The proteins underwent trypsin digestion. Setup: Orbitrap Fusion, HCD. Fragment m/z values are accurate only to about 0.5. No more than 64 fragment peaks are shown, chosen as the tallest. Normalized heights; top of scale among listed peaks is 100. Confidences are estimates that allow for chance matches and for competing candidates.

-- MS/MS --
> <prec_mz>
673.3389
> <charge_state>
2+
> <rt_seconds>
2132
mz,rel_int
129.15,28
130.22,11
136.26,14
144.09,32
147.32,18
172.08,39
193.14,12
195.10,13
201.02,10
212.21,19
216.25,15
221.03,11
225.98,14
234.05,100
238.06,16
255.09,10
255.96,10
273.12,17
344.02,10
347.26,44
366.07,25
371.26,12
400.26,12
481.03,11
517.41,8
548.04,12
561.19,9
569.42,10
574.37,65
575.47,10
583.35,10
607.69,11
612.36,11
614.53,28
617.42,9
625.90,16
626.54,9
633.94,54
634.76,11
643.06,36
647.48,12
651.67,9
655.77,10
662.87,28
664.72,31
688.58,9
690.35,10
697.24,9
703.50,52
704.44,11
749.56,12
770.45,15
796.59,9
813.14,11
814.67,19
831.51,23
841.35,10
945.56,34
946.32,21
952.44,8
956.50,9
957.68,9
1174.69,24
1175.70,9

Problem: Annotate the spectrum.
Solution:
y2: 234.05
y3: 347.26
y5: 517.41
y6: 574.37
y7: 703.50
y8: 831.51
y9: 945.56
y11: 1174.69
b1: 172.08
b2: 273.12
y1-H2O: 129.15
b2-H2O: 255.09
a1: 144.09
p-H2O²⁺: 664.72
y6 13C: 575.47
y7 13C: 704.44
y11 13C: 1175.70

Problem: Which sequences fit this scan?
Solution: (carb)-QTQNQEGGIISK - strong

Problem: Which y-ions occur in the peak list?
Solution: y2, y3, y5, y6, y7, y8, y9 and y11.

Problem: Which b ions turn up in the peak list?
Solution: b1 and b2.

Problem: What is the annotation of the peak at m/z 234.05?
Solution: Assignment for m/z 234.05: y2, i.e. the last 2 residues (SK), charge 1+.

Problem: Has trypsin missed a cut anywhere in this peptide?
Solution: No.